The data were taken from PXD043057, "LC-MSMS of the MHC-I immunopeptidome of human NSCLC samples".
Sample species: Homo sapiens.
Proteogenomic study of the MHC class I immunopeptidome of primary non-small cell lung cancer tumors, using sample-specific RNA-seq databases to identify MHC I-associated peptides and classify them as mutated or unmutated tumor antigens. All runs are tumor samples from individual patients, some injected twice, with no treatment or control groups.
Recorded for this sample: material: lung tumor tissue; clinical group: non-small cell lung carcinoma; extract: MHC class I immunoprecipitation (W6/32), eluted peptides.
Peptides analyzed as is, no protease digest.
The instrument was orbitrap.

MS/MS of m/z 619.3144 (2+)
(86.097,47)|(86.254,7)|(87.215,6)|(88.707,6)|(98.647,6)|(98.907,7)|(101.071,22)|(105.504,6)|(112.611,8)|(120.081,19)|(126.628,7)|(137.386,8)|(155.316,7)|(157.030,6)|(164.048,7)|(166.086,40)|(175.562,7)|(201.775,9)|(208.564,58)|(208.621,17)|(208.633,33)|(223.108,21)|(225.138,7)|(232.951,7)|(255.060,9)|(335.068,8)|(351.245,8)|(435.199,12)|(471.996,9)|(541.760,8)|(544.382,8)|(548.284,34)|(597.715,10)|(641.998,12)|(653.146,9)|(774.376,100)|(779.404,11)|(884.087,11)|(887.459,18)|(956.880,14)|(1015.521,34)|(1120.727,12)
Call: YRDIPELQGF
ID confidence: near certain
Elemental formula: C57H84N14O17
Monoisotopic mass: 1236.6139 Da
Mass error: +0.3 ppm
Cleavages seen: 6 of 9
Precursor neutral mass: 1236.614 Da
Fragment assignments: 774.376 b6 | 86.097 imm(L/I) | 166.086 y1 | 1015.521 b8 | 548.284 b4 | 101.071 imm(Q) | 223.108 y2 | 120.081 imm(F) | 887.459 b7 | 435.199 b3